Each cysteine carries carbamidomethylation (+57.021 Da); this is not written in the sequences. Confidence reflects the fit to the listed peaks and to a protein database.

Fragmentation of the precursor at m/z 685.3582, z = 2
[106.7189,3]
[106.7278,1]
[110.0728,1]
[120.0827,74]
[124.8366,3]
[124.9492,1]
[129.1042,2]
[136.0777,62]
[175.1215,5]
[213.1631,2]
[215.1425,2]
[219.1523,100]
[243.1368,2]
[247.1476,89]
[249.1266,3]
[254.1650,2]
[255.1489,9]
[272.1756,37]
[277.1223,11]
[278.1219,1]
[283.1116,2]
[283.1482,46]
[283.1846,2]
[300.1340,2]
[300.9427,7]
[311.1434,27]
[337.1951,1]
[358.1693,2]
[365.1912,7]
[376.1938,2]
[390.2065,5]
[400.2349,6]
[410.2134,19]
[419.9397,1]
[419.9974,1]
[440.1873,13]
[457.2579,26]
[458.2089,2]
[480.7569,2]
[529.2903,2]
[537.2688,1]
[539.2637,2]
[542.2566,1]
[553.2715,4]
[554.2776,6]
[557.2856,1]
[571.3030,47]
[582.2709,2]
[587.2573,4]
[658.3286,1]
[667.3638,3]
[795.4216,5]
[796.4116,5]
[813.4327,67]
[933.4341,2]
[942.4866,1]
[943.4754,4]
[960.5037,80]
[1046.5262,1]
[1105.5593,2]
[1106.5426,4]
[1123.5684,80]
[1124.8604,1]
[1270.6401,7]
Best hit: VFYFELNGQPR
Probability: 99%
Modifications: none; Chemical formula: C65H92N16O17; Precursor error: +14.0 ppm; Explained intensity: 94%; Bonds covered: 9 of 10; Order taken from the database: E5-L6
Explained peaks:
ion	m/z
imm F	120.08
imm Y	136.08
y1	175.12
internal EL-CO	215.14
a2	219.15
internal EL	243.14
b2	247.15
internal FE-CO	249.13
y2-H2O	254.17
y2-NH3	255.15
y2	272.18
internal FE	277.12
internal FY-CO	283.15
internal NGQ	300.13
internal FY	311.14
internal FEL	390.21
y3	400.23
b3	410.21
internal YFE	440.19
y4	457.26
y8++	480.76
a4	529.29
internal YFEL	553.27
y5-NH3	554.28
b4	557.29
y5	571.30
internal FYFE	587.26
y6-NH3	667.36
y7-H2O	795.42
y7-NH3	796.41
y7	813.43
y8-H2O	942.49
y8-NH3	943.48
y8	960.50
y9-H2O	1105.56
y9-NH3	1106.54
y9	1123.57
y10	1270.64

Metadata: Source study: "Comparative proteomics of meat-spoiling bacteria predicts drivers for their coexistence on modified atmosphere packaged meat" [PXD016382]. Recorded for this sample: material: bacterial cells; medium: meat simulation medium; time: exponential growth phase. Cleaved with trypsin. Mass spectrometer: Q Exactive HF-X. Fragmentation method: HCD.